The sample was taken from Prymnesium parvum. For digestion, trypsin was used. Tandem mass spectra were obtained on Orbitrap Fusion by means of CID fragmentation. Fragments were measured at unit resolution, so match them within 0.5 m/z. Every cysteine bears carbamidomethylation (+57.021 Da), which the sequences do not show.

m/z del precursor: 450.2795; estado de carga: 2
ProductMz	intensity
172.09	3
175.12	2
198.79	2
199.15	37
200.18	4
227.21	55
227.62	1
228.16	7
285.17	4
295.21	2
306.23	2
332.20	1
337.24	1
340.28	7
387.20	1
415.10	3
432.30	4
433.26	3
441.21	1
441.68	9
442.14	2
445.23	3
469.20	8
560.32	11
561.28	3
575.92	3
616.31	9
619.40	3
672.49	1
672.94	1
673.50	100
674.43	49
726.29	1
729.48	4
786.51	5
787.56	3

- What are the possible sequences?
  1) ILLDLNAK (confidence 98%)

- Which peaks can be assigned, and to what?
  a_2 (199.15) | b_2 (227.21) | y_3 (332.20) | b_3 (340.28) | y_4 (445.23) | y_5 (560.32) | y_5 isotope (561.28) | y_6 (673.50) | y_6 isotope (674.43) | y_7 (786.51) | y_7 isotope (787.56)

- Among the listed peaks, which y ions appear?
  y3, y4, y5, y6 and y7.

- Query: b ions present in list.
  b2 and b3.

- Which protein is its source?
  SAM domain-containing protein (AB1Y20_010210, A0AB34K6Q6), residues 426 to 433.

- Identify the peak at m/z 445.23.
  Ion: y_4. m/z: 445.23. Corresponds to the last 4 residues (LNAK), charge 1+.